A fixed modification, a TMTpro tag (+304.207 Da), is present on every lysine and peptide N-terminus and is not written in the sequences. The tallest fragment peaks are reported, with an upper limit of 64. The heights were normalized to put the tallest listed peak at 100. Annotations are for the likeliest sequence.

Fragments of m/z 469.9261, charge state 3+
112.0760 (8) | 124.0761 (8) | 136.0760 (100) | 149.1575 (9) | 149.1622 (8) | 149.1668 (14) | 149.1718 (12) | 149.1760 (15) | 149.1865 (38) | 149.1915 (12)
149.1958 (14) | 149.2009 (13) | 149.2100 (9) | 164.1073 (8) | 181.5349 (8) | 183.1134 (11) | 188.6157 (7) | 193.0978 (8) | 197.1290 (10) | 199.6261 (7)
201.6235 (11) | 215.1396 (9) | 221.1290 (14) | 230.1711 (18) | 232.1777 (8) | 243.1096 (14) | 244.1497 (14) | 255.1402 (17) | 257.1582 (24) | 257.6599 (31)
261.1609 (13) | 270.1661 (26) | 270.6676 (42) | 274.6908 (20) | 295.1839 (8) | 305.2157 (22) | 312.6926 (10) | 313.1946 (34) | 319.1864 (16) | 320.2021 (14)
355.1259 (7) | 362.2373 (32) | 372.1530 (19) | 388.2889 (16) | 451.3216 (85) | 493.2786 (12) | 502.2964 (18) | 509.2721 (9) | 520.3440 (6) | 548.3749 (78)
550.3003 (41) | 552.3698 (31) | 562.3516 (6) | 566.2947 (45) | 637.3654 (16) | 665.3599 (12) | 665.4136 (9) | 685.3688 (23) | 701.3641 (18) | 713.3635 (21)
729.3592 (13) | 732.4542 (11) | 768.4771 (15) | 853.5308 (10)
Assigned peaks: {"451.3216": "y1 +K", "548.3749": "y2 +P", "274.6908": "y2^2", "362.2373": "b1 +G", "509.2721": "b2 +M[Oxidation]", "566.2947": "b3 +G", "729.3592": "b4 +Y", "502.2964": "b3-CH4SO", "665.3599": "b4-CH4SO", "701.3641": "a4", "136.0760": "Imm-Y", "305.2157": "tag ion"}
Top hit: GM[Oxidation]GYMPK
P(correct): 0.60
Runners-up: GMGYM[Oxidation]PK 0.40

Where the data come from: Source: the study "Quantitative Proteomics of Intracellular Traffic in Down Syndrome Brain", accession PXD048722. Sample: Mus musculus. Sample details: strain: Ts65Dn x B6C3F1 offspring; material: cerebral cortex synaptic fraction; extract: Triton-insoluble synaptic fraction. Enzyme used for proteolysis: trypsin. Mass spectrometer: Orbitrap Fusion.